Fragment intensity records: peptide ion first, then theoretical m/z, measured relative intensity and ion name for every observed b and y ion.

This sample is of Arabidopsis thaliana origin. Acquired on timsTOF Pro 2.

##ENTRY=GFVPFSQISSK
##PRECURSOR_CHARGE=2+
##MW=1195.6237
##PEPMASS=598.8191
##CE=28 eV
# mz|Relative intensity|Ion
205.097|0.653|b2
304.166|0.224|b3
434.261|1.000|y4
562.320|0.888|y5
649.352|0.745|y6
796.420|0.939|y7
893.473|0.796|y8
END

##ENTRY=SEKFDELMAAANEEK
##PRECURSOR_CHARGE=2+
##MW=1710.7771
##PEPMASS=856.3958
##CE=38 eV
# mz|Relative intensity|Ion
492.245|0.375|b4
519.241|0.428|y4
590.278|0.821|y5
607.272|0.759|b5
661.315|0.786|y6
732.352|0.634|y7
736.315|1.000|b6
849.399|0.536|b7
863.393|0.821|y8
980.439|0.554|b8
1051.476|0.616|b9
1122.514|0.170|b10
1367.615|0.536|y12
END

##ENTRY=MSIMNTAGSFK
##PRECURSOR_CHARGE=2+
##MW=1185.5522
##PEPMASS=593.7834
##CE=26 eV
# mz|Relative intensity|Ion
381.213|0.364|y3
438.235|0.909|y4
610.320|0.832|y6
678.295|0.420|b6
724.362|0.490|y7
855.403|0.867|y8
968.487|0.196|y9
1055.519|1.000|y10
END

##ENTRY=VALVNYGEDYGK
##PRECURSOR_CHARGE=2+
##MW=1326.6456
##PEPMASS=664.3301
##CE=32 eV
# mz|Relative intensity|Ion
482.225|0.347|y4
668.289|0.959|y6
831.352|1.000|y7
945.395|0.908|y8
1044.463|0.673|y9
1157.547|0.245|y10
1228.584|0.602|y11
END

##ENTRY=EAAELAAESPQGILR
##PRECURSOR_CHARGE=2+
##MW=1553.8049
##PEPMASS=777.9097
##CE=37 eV
# mz|Relative intensity|Ion
201.087|0.874|b2
272.124|1.000|b3
288.203|0.817|y2
401.167|0.358|b4
585.288|0.629|b6
656.325|0.377|b7
683.420|0.497|y6
770.452|0.629|y7
785.368|0.459|b8
872.400|0.862|b9
899.495|0.692|y8
970.532|0.057|y9
1041.569|0.453|y10
1097.511|0.786|b11
1154.653|0.874|y11
1354.733|0.390|y13
END

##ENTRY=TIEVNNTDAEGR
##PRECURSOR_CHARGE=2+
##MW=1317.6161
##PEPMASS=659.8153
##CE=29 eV
# mz|Relative intensity|Ion
215.139|0.707|b2
344.182|0.767|b3
547.247|0.907|y5
557.293|0.427|b5
762.338|0.413|y7
876.381|1.000|y8
975.449|0.760|y9
1087.490|0.393|b10
1104.492|0.440|y10
END

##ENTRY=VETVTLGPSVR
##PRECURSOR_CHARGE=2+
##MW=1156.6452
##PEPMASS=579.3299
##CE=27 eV
# mz|Relative intensity|Ion
229.118|0.147|b2
330.166|0.215|b3
361.219|0.148|y3
429.234|0.249|b4
458.272|0.290|y4
515.294|0.707|y5
530.282|0.135|b5
628.378|0.598|y6
643.366|0.091|b6
700.388|0.162|b7
729.425|1.000|y7
828.494|0.306|y8
929.541|0.407|y9
1058.584|0.083|y10
END

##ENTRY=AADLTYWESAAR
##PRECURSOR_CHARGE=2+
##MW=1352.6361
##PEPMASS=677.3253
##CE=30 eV
# mz|Relative intensity|Ion
258.108|0.411|b3
371.193|0.530|b4
472.240|0.234|b5
533.268|0.266|y5
719.347|1.000|y6
882.410|0.447|y7
983.458|0.247|y8
1096.542|0.184|y9
1211.569|0.201|y10
END

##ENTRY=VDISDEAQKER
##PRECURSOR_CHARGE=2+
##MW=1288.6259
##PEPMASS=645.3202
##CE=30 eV
# mz|Relative intensity|Ion
432.257|0.579|y3
530.246|0.559|b5
560.315|0.462|y4
631.352|1.000|y5
760.395|0.503|y6
858.384|0.062|b8
875.422|0.779|y7
962.454|0.772|y8
1075.538|0.669|y9
1115.521|0.490|b10
1190.565|0.738|y10
END

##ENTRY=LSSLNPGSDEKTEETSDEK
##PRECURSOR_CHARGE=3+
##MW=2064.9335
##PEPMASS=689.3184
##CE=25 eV
# mz|Relative intensity|Ion
515.282|0.406|b5
579.262|0.431|y5
669.357|0.712|b7
708.305|0.650|y6
776.336|0.744|y14(2+)
833.358|0.363|y15(2+)
889.900|1.000|y16(2+)
933.416|0.900|y17(2+)
938.395|0.331|y8
976.932|0.531|y18(2+)
1066.490|0.312|y9
END